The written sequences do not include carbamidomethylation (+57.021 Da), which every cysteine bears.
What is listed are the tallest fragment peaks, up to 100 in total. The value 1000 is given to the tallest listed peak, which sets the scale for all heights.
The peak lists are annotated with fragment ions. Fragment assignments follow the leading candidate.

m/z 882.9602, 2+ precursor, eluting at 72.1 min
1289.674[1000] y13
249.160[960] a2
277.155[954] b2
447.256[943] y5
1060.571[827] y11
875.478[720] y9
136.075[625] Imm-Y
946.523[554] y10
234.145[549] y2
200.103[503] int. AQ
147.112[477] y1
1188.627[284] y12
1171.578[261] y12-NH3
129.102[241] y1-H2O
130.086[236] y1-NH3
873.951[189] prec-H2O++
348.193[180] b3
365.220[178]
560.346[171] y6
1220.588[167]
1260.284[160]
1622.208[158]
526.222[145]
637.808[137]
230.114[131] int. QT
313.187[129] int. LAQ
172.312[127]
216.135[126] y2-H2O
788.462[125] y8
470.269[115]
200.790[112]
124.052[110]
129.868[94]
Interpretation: YLAQTQNASDLIGGVSK
Estimated confidence: near certain
Other candidates: none in contention
Mods: none; Theoretical neutral mass: 1763.9054 Da; Error: +0.3 ppm; Intensity explained: 87%; Cleavages seen: 12 of 16; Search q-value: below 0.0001; Protein: N-acetylmuramoyl-L-alanine amidase AmiC (amiC, P63883); Measured neutral mass: 1763.906 Da; Residues whose order the peaks leave open: Y1-L2, D10-L11, G13-V15

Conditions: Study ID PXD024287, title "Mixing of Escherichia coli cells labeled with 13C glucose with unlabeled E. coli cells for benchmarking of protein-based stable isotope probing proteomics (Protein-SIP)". Source species: Escherichia coli. Sample details: strain: K-12; material: cell pellet; medium: M9 minimal medium with glucose. Protein cleavage by trypsin. The peptide ions were fragmented by HCD; the mass spectrometer was Q Exactive Plus.